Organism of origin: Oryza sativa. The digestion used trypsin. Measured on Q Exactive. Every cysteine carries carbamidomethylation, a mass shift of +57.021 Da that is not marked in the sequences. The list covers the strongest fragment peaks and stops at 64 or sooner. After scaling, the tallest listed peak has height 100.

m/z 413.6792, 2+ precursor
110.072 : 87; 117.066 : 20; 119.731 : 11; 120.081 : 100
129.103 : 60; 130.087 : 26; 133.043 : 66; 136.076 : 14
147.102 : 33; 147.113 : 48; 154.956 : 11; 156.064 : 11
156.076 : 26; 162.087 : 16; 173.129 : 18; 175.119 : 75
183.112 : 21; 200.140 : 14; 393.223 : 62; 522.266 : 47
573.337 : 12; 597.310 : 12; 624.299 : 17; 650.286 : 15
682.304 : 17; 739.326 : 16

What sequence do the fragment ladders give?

The neutral mass is 825.344 Da for the 2+ precursor at m/z 413.6792.

y series, C-terminal residue first, counted from water plus a proton (19.018):
y1 175.119: +156.101 = R
y3 393.223: +218.104 = a gap that may be A + F (this step gives no order)
y4 522.266: +129.043 = E
y5 682.304: +160.038 = C(+57.02)
y6 739.326: +57.022 = G
From the end of the y ladder to the whole peptide (MH+): 87.03 = S

So far the sequence reads SGCE<gap 218.104>R, with masses in place of the unread parts.

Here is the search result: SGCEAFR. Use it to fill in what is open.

AF accounts for the 218.104 gap (calc. 218.106).
Whole peptide: calculated 825.344 Da, measured 825.344.

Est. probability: 98%
Identified fragments: 117.066 (a2), 120.081 (Imm-F), 133.043 (Imm-C(cam)), 175.119 (y1), 393.223 (y3), 522.266 (y4), 682.304 (y5), 739.326 (y6)